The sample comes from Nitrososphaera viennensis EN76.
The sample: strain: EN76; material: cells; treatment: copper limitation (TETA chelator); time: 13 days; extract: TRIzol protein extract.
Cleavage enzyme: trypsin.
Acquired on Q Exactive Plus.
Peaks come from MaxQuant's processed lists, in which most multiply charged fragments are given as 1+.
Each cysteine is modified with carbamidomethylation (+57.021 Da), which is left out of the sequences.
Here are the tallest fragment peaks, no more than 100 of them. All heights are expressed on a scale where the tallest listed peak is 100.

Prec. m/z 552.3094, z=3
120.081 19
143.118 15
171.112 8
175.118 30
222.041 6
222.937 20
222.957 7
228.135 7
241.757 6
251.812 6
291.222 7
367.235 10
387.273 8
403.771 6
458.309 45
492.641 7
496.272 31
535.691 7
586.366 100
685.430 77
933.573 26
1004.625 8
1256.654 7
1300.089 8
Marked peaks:
175.118 y1 +R
387.273 y3 +LV
458.309 y4 +A
586.366 y5 +Q
685.430 y6 +V
496.272 b5-NH3
143.118 internal IG-CO
171.112 internal IG
228.135 internal VQ
Match: QIGLTEDNVVQALVR
Conf.: fairly high
Molecular formula: C71H123N21O24 | Error: +0.8 ppm | Bonds covered: 5 of 14 | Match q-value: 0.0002 | Organism: Nitrososphaera viennensis | Order taken from the database: Q1-V9, L13-V14